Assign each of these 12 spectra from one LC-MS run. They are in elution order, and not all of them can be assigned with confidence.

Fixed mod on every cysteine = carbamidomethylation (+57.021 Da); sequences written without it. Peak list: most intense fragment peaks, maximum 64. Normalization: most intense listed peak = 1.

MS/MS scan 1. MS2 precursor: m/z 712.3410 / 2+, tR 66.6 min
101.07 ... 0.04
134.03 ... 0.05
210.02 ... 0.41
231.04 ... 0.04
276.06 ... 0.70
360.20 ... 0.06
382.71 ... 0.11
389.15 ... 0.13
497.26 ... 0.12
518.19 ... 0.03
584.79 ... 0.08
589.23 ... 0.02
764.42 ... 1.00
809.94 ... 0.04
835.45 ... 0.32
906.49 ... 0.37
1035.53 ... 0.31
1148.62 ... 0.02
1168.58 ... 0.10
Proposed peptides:
* CN(+0.98)IEAAPGIHGQR - 99%
Cleavages seen: 7 of 12
Protein's organism: Pseudomonas putida
Residues the ladder does not order: C1-N2, P7-I9, G11-R13
Fragment matches:
101.07 ... 0.04 "imm(Q)"
134.03 ... 0.05 "unknown"
210.02 ... 0.41 "unknown"
231.04 ... 0.04 "unknown"
276.06 ... 0.70 "b2"
360.20 ... 0.06 "y3"
382.71 ... 0.11 "y7^2+"
389.15 ... 0.13 "b3"
497.26 ... 0.12 "y4"
518.19 ... 0.03 "b4"
584.79 ... 0.08 "unknown"
589.23 ... 0.02 "b5"
764.42 ... 1.00 "y7"
809.94 ... 0.04 "unknown"
835.45 ... 0.32 "y8"
906.49 ... 0.37 "y9"
1035.53 ... 0.31 "y10"
1148.62 ... 0.02 "y11"
1168.58 ... 0.10 "unknown"

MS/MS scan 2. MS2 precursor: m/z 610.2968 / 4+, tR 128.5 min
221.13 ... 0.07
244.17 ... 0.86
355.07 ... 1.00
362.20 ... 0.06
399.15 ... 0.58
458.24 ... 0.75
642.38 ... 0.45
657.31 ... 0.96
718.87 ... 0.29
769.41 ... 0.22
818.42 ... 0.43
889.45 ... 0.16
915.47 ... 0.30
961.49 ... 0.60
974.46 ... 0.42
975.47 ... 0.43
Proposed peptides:
* RILMAGFDGYPGEDPRNADTNK via the M+1 peak - 90%
Cleavages seen: 6 of 21
Protein's organism: Pseudomonas putida
Residues the ladder does not order: R1-G6, F7-G9, P11-D14, R16-D19, T20-K22
Fragment matches:
221.13 ... 0.07 "unknown"
244.17 ... 0.86 "unknown"
355.07 ... 1.00 "unknown"
362.20 ... 0.06 "y3"
399.15 ... 0.58 "internal PGED"
458.24 ... 0.75 "y8^2+"
642.38 ... 0.45 "b6"
657.31 ... 0.96 "y12^2+"
718.87 ... 0.29 "unknown"
769.41 ... 0.22 "unknown"
818.42 ... 0.43 "y7"
889.45 ... 0.16 "unknown"
915.47 ... 0.30 "y8"
961.49 ... 0.60 "b9"
974.46 ... 0.42 "unknown"
975.47 ... 0.43 "unknown"

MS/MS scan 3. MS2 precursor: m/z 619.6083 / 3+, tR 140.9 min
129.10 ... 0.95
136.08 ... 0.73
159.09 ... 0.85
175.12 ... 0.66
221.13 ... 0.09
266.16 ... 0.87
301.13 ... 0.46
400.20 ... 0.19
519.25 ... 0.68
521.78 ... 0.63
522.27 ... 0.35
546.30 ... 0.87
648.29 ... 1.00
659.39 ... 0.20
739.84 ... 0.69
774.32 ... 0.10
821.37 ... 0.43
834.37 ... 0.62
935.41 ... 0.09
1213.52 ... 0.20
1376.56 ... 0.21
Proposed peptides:
* YHVMGEGFTWETQDR via the M+1 peak - 99%
Cleavages seen: 8 of 14
Protein's organism: Pseudomonas putida
Residues the ladder does not order: Y1-H2, M4-G7, T12-D14
Fragment matches:
129.10 ... 0.95 "unknown"
136.08 ... 0.73 "imm(Y)"
159.09 ... 0.85 "imm(W)"
175.12 ... 0.66 "y1"
221.13 ... 0.09 "unknown"
266.16 ... 0.87 "unknown"
301.13 ... 0.46 "b2"
400.20 ... 0.19 "b3"
519.25 ... 0.68 "y4"
521.78 ... 0.63 "unknown"
522.27 ... 0.35 "unknown"
546.30 ... 0.87 "unknown"
648.29 ... 1.00 "y5"
659.39 ... 0.20 "unknown"
739.84 ... 0.69 "unknown"
774.32 ... 0.10 "b7"
821.37 ... 0.43 "unknown"
834.37 ... 0.62 "y6"
935.41 ... 0.09 "y7"
1213.52 ... 0.20 "unknown"
1376.56 ... 0.21 "unknown"

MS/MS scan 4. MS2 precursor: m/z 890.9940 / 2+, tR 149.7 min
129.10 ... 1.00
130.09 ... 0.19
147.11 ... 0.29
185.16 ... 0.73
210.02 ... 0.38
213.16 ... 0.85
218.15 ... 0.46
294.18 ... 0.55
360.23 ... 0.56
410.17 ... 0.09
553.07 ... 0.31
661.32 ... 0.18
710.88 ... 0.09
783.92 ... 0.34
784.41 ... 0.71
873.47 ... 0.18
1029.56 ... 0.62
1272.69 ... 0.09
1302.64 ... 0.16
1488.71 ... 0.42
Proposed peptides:
* VIFFDKGVIVEQGEAK via the M+2 peak - 99%
Cleavages seen: 8 of 15
Protein's organism: Pseudomonas putida
Residues the ladder does not order: V1-I2, D5-K6, G7-V8, I9-V10, E11-E14
Fragment matches:
129.10 ... 1.00 "y1-H2O"
130.09 ... 0.19 "y1-NH3"
147.11 ... 0.29 "y1"
185.16 ... 0.73 "a2"
210.02 ... 0.38 "unknown"
213.16 ... 0.85 "b2"
218.15 ... 0.46 "y2"
294.18 ... 0.55 "unknown"
360.23 ... 0.56 "b3"
410.17 ... 0.09 "internal FFD"
553.07 ... 0.31 "unknown"
661.32 ... 0.18 "y6"
710.88 ... 0.09 "unknown"
783.92 ... 0.34 "y14^2+"
784.41 ... 0.71 "y14^2+ isotope"
873.47 ... 0.18 "y8"
1029.56 ... 0.62 "y10"
1272.69 ... 0.09 "y12"
1302.64 ... 0.16 "unknown"
1488.71 ... 0.42 "unknown"

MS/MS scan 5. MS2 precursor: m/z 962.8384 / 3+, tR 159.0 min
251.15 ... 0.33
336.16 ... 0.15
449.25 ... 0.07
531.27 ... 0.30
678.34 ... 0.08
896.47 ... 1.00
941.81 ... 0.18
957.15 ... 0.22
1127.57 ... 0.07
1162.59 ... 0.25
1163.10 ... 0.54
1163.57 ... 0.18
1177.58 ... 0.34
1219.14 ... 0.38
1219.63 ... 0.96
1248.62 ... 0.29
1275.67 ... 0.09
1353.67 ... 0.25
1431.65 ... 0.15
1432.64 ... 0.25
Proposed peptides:
* TPHLLAIQSHVVFGHAGNSAAVFPMQR via the M+1 peak - 90%
Cleavages seen: 8 of 26
Protein's organism: Pseudomonas putida
Residues the ladder does not order: T1-P2, A6-H15, G17-V22, P24-R27
Fragment matches:
251.15 ... 0.33 "unknown"
336.16 ... 0.15 "b3"
449.25 ... 0.07 "b4"
531.27 ... 0.30 "y4"
678.34 ... 0.08 "y5"
896.47 ... 1.00 "y25^3+"
941.81 ... 0.18 "unknown"
957.15 ... 0.22 "unknown"
1127.57 ... 0.07 "unknown"
1162.59 ... 0.25 "y22^2+"
1163.10 ... 0.54 "y22^2+ isotope"
1163.57 ... 0.18 "unknown"
1177.58 ... 0.34 "y11"
1219.14 ... 0.38 "y23^2+"
1219.63 ... 0.96 "unknown"
1248.62 ... 0.29 "y12"
1275.67 ... 0.09 "y24^2+"
1353.67 ... 0.25 "unknown"
1431.65 ... 0.15 "unknown"
1432.64 ... 0.25 "unknown"

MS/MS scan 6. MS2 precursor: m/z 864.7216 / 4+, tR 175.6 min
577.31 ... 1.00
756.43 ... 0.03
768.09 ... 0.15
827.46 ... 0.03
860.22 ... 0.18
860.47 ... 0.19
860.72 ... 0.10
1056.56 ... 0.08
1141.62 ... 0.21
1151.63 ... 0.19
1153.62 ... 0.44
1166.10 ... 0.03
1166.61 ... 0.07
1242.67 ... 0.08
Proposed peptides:
* KTQVDALAIAIGTSHGAYKFTKPPTGDVLAIDR via the M+1 peak - 60%
Fragment matches:
577.31 ... 1.00 "y11^2+"
756.43 ... 0.03 "b7"
768.09 ... 0.15 "b22^3+"
827.46 ... 0.03 "b8"
860.22 ... 0.18 "p-NH3^4+"
860.47 ... 0.19 "unknown"
860.72 ... 0.10 "unknown"
1056.56 ... 0.08 "y10"
1141.62 ... 0.21 "unknown"
1151.63 ... 0.19 "b22^2+"
1153.62 ... 0.44 "y11"
1166.10 ... 0.03 "y22^2+"
1166.61 ... 0.07 "unknown"
1242.67 ... 0.08 "unknown"

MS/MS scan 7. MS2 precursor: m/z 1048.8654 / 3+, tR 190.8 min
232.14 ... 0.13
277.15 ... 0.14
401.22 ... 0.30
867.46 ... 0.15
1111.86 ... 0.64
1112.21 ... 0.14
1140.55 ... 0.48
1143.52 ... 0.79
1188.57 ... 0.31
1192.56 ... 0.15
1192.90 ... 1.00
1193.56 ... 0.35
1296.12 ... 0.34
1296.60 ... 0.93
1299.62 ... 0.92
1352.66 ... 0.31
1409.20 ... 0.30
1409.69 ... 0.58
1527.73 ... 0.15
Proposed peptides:
* GIGVLITDHNVRETLDICETAYIVNDGR via the M+1 peak - 60%
Fragment matches:
232.14 ... 0.13 "y2"
277.15 ... 0.14 "unknown"
401.22 ... 0.30 "unknown"
867.46 ... 0.15 "b16^2+"
1111.86 ... 0.64 "unknown"
1112.21 ... 0.14 "unknown"
1140.55 ... 0.48 "unknown"
1143.52 ... 0.79 "unknown"
1188.57 ... 0.31 "unknown"
1192.56 ... 0.15 "unknown"
1192.90 ... 1.00 "unknown"
1193.56 ... 0.35 "unknown"
1296.12 ... 0.34 "y22^2+"
1296.60 ... 0.93 "unknown"
1299.62 ... 0.92 "unknown"
1352.66 ... 0.31 "y23^2+"
1409.20 ... 0.30 "y24^2+"
1409.69 ... 0.58 "unknown"
1527.73 ... 0.15 "unknown"

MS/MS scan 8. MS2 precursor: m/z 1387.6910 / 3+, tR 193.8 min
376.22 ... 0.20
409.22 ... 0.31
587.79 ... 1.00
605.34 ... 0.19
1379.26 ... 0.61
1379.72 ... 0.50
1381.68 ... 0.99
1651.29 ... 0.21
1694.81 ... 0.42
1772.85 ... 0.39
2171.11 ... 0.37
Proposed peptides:
* YLVLQGVSPAQLELVSYGEERPVATGN(+0.98)DEQSWAQNRR - 20%
* YLVLQGVSPAQ(+0.98)LELVSYGEERPVATGNDEQSWAQNRR - 20%
* YLVLQGVSPAQLELVSYGEERPVATGNDEQSWAQN(+0.98)RR - 5%
These differ only in where the modification sits.
Fragment matches, assuming the first:
376.22 ... 0.20 "b3"
409.22 ... 0.31 "unknown"
587.79 ... 1.00 "y9^2+"
605.34 ... 0.19 "unknown"
1379.26 ... 0.61 "unknown"
1379.72 ... 0.50 "unknown"
1381.68 ... 0.99 "p-H2O^3+"
1651.29 ... 0.21 "y29^2+"
1694.81 ... 0.42 "y30^2+"
1772.85 ... 0.39 "y32^2+"
2171.11 ... 0.37 "unknown"

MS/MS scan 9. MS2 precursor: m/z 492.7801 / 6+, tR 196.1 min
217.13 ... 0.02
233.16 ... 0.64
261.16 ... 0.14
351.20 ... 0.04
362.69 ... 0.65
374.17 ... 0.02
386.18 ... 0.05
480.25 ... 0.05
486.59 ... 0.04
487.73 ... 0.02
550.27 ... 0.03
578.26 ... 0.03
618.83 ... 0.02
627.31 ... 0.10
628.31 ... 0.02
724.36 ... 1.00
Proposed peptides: none found

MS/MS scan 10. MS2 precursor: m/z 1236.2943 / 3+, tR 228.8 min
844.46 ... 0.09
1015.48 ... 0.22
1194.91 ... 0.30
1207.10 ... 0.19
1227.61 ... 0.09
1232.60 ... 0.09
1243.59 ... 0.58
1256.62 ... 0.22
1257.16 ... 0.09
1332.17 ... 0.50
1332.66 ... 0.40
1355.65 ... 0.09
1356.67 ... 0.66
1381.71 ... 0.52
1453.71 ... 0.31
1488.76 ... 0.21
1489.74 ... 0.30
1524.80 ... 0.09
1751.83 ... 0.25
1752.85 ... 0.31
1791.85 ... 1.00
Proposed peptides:
* ISEVSARFTLDAM(+15.99)PGKQMAIDADLNAGLIDQAQAK via the M+2 peak - 30%
* ISEVSARFTLDAMPGKQM(+15.99)AIDADLNAGLIDQAQAK via the M+2 peak - 20%
These differ only in where the modification sits.
Fragment matches, assuming the first:
844.46 ... 0.09 "unknown"
1015.48 ... 0.22 "unknown"
1194.91 ... 0.30 "unknown"
1207.10 ... 0.19 "unknown"
1227.61 ... 0.09 "unknown"
1232.60 ... 0.09 "b23^2+"
1243.59 ... 0.58 "unknown"
1256.62 ... 0.22 "unknown"
1257.16 ... 0.09 "unknown"
1332.17 ... 0.50 "unknown"
1332.66 ... 0.40 "unknown"
1355.65 ... 0.09 "unknown"
1356.67 ... 0.66 "unknown"
1381.71 ... 0.52 "b26^2+"
1453.71 ... 0.31 "unknown"
1488.76 ... 0.21 "unknown"
1489.74 ... 0.30 "unknown"
1524.80 ... 0.09 "y15-H2O"
1751.83 ... 0.25 "unknown"
1752.85 ... 0.31 "y33^2+"
1791.85 ... 1.00 "unknown"

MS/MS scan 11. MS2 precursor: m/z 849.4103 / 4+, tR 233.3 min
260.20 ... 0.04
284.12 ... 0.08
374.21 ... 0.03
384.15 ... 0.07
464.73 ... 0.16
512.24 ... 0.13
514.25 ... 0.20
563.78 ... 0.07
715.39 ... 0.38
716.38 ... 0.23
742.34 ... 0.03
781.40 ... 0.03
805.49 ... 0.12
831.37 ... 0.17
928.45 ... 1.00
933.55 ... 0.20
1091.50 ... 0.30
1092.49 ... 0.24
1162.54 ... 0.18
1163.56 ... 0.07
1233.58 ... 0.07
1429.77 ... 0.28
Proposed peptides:
* NACTVDAVITVVDSPAVAAGTFAAYPDQVDAQR via the M+2 peak - 50%
* N(+0.98)ACTVDAVITVVDSPAVAAGTFAAYPDQVDAQR via the M+1 peak - 10%
The extra dalton could be deamidation or an isotope peak.
Fragment matches, assuming the first:
260.20 ... 0.04 "unknown"
284.12 ... 0.08 "unknown"
374.21 ... 0.03 "y3"
384.15 ... 0.07 "unknown"
464.73 ... 0.16 "y8^2+"
512.24 ... 0.13 "unknown"
514.25 ... 0.20 "unknown"
563.78 ... 0.07 "unknown"
715.39 ... 0.38 "unknown"
716.38 ... 0.23 "y6"
742.34 ... 0.03 "unknown"
781.40 ... 0.03 "unknown"
805.49 ... 0.12 "unknown"
831.37 ... 0.17 "b8"
928.45 ... 1.00 "y8"
933.55 ... 0.20 "unknown"
1091.50 ... 0.30 "y9"
1092.49 ... 0.24 "unknown"
1162.54 ... 0.18 "y10"
1163.56 ... 0.07 "unknown"
1233.58 ... 0.07 "y11"
1429.77 ... 0.28 "unknown"

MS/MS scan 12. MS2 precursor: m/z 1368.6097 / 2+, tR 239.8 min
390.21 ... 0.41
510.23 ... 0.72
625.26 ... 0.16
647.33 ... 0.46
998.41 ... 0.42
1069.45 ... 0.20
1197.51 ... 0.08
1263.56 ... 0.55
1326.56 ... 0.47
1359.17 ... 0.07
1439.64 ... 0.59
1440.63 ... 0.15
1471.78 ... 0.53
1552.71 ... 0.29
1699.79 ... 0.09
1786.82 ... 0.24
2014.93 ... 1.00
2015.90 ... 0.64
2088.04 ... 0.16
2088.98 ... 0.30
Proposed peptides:
* LMYEANPMSFIIEQAGGASTN(+0.98)GYDR - 90%
Cleavages seen: 11 of 24
Protein's organism: Pseudomonas putida
Residues the ladder does not order: L1-N6, P7-M8, G16-T20, G22-R25
Fragment matches:
390.21 ... 0.41 "unknown"
510.23 ... 0.72 "y4"
625.26 ... 0.16 "y5"
647.33 ... 0.46 "unknown"
998.41 ... 0.42 "y10"
1069.45 ... 0.20 "y11"
1197.51 ... 0.08 "y12"
1263.56 ... 0.55 "unknown"
1326.56 ... 0.47 "y13"
1359.17 ... 0.07 "unknown"
1439.64 ... 0.59 "y14"
1440.63 ... 0.15 "unknown"
1471.78 ... 0.53 "unknown"
1552.71 ... 0.29 "y15"
1699.79 ... 0.09 "y16"
1786.82 ... 0.24 "y17"
2014.93 ... 1.00 "y19"
2015.90 ... 0.64 "unknown"
2088.04 ... 0.16 "unknown"
2088.98 ... 0.30 "unknown"

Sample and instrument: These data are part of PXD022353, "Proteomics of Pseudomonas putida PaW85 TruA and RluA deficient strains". Taxonomy: Pseudomonas putida KT2440. Digest: trypsin. Spectra were acquired on LTQ Orbitrap XL.